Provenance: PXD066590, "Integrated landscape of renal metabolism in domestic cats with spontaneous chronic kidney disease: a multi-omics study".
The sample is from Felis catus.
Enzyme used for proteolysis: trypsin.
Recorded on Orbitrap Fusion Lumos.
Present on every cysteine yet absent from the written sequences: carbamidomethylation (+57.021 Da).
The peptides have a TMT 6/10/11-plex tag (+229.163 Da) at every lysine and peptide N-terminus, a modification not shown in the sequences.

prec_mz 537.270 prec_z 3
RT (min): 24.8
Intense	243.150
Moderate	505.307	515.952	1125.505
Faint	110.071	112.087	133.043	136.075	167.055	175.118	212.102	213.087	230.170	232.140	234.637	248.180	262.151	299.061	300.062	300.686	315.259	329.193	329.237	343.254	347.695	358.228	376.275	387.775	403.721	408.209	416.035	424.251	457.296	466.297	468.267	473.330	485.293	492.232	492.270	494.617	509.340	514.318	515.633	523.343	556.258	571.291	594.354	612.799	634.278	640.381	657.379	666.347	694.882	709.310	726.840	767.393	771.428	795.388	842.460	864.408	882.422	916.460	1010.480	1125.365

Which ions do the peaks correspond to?
immonium R-NH3	112.09
immonium C(cam)	133.04
immonium Y	136.08
y1+	175.12
internal-DP	213.09
tag ion	230.17
y4-NH3++	234.64
y4++	243.15
a1+	315.26
b1+	343.25
y8++	408.21
y4-NH3+	468.27
y4+	485.29
y11++	634.28
b3+	666.35
a4+	767.39
b4+	795.39
b5-H2O+	864.41
b5+	882.42
b7+	1010.48
b8+	1125.51

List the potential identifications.
LYCESAGDPGRR, almost certain, 99%

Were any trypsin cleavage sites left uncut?
The sequence shows 1: after R11.

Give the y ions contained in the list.
y1, y4, y8 and y11.

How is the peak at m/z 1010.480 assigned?
m/z 1010.480 is b7+: the first 7 residues (LYCESAG), charge 1+.